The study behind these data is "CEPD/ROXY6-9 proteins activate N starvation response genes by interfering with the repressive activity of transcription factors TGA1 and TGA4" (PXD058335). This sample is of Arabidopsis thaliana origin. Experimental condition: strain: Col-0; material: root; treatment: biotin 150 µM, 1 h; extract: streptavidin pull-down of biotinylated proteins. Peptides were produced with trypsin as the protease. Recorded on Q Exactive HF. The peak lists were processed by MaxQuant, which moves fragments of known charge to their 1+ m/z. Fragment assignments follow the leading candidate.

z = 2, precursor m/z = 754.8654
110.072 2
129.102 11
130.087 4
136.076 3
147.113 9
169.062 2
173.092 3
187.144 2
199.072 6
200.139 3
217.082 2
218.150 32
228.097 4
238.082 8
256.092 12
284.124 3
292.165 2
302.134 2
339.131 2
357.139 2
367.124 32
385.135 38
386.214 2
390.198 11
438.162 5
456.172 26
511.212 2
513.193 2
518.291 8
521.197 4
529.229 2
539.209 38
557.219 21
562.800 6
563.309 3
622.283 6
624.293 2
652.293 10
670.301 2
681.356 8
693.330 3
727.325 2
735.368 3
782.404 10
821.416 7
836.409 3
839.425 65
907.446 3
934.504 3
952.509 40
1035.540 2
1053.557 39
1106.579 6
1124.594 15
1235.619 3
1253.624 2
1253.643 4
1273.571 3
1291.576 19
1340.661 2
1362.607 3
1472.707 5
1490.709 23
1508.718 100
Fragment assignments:
147.11 y1 +K
218.15 y2 +A
390.20 y4 +GD
518.29 y5 +K
681.36 y6 +Y
782.40 y7 +T
839.43 y8 +G
952.51 y9 +L
1053.56 y10 +T
1124.59 y11 +A
562.80 y11²⁺
1253.64 y12 +E
1340.66 y13 +S
169.06 b2 +AN[Ammonia-loss]
256.09 b3 +S
385.14 b4 +E
456.17 b5 +A
557.22 b6 +T
670.30 b7 +L
727.33 b8 +G
1291.58 b13
1362.61 b14 +A
129.10 y1-H2O
130.09 y1-NH3
200.14 y2-H2O
821.42 y8-H2O
934.50 y9-H2O
1035.54 y10-H2O
1106.58 y11-H2O
1235.62 y12-H2O
238.08 b3-H2O
367.12 b4-H2O
438.16 b5-H2O
539.21 b6-H2O
652.29 b7-H2O
1273.57 b13-H2O
228.10 a3
357.14 a4
1508.72 parent
173.09 int(AT)
199.07 int(SE-H2O)
217.08 int(SE)
284.12 int(EAT-H2O)
292.17 int(YK)
302.13 int(EAT)
136.08 imm. Y
What it could be:
1. AN[Ammonia-loss]SEATLGTYKGDAK, likely